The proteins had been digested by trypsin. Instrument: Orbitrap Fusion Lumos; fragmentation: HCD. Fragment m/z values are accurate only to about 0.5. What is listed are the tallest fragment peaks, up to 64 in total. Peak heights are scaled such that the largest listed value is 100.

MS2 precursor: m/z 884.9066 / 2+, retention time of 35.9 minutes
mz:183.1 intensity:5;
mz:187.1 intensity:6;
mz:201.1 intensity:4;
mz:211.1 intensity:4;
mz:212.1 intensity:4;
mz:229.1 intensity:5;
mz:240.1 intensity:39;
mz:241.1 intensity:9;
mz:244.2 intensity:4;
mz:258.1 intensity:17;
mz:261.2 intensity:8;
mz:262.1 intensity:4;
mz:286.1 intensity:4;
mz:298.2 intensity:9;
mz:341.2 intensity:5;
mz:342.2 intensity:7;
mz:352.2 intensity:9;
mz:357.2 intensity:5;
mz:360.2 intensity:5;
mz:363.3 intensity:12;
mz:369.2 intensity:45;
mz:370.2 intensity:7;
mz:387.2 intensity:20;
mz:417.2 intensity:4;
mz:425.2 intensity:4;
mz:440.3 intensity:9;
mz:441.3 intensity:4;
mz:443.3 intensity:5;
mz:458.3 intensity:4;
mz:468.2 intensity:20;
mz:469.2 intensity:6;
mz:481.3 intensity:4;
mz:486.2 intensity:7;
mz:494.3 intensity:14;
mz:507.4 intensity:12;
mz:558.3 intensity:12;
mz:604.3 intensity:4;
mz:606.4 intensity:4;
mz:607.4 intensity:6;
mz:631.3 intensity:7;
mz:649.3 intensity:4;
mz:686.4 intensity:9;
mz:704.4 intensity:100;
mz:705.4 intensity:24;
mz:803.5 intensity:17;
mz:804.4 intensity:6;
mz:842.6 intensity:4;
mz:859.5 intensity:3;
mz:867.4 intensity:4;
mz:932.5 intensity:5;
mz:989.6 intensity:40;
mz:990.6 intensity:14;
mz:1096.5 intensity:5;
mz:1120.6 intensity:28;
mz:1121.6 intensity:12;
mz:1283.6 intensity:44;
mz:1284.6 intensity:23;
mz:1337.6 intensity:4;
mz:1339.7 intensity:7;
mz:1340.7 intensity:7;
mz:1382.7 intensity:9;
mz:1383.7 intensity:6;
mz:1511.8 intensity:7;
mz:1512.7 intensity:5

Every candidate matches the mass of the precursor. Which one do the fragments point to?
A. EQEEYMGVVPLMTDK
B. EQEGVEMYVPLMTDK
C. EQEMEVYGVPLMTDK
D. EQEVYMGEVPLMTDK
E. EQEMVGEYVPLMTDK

Which one? D, EQEVYMGEVPLMTDK. For the b and y ions, the match counts are 11 for A, 10 for B, 10 for C, 16 for D and 10 for E.

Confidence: 99%
Ions assigned:
m/z 262.1: y2
m/z 363.3: y3
m/z 494.3: y4
m/z 607.4: y5
m/z 704.4: y6
m/z 803.5: y7
m/z 932.5: y8
m/z 989.6: y9
m/z 1120.6: y10
m/z 1283.6: y11
m/z 1382.7: y12
m/z 1511.8: y13
m/z 258.1: b2
m/z 387.2: b3
m/z 486.2: b4
m/z 649.3: b5
m/z 244.2: y2-H2O
m/z 686.4: y6-H2O
m/z 240.1: b2-H2O
m/z 369.2: b3-H2O
m/z 468.2: b4-H2O
m/z 631.3: b5-H2O
m/z 458.3: a4
m/z 705.4: y6 isotope
m/z 804.4: y7 isotope
m/z 990.6: y9 isotope
m/z 1121.6: y10 isotope
m/z 1284.6: y11 isotope
m/z 1383.7: y12 isotope
m/z 1512.7: y13 isotope